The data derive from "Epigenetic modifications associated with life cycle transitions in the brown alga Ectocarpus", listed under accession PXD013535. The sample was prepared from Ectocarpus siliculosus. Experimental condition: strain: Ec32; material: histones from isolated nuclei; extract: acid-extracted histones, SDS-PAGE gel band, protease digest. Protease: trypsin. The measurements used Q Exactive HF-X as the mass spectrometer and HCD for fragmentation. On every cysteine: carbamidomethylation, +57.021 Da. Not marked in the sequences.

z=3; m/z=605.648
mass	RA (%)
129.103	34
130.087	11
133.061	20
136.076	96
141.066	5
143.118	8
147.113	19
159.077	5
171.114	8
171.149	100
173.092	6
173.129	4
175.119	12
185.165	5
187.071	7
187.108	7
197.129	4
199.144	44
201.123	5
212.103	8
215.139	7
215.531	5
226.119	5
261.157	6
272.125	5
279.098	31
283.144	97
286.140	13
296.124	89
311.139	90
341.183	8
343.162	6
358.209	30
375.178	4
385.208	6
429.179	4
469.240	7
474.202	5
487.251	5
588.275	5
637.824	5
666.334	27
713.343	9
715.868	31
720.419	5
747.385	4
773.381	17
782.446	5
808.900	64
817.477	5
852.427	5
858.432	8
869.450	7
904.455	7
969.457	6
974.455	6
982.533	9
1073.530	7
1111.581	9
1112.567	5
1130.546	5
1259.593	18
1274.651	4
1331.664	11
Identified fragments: {"y1-H2O": 129.10, "y1-NH3": 130.09, "imm. Y": 136.08, "internal VA-CO": 143.12, "y1": 147.11, "internal AD-CO": 159.08, "internal VA": 171.11, "a2": 171.15, "internal AD": 187.07, "b2": 199.14, "internal PN": 212.10, "y2": 261.16, "internal DVG": 272.13, "internal VAD": 286.14, "y3-NH3": 341.18, "internal ADVG": 343.16, "y3": 358.21, "b4": 385.21, "y4-H2O": 469.24, "y4": 487.25, "y10^2": 637.82, "y11^2": 666.33, "y6": 713.34, "y12^2": 715.87, "y13^2": 773.38, "y14^2": 808.90, "y7-NH3": 852.43, "y15^2": 858.43, "y7": 869.45, "y8": 982.53, "y9": 1111.58, "y10": 1274.65, "y11": 1331.66}
Sequence: VVADVGYEIRPEEPNK (prob. 99%)
Modified residues: none
Bonds covered: 14 of 15
From protein: Plastid lipid-associated protein/fibrillin conserved domain-containing protein (Esi_0026_0121, D8LJM8)
Protein positions: 179-194
Order not fixed by the main ion series: P11-E12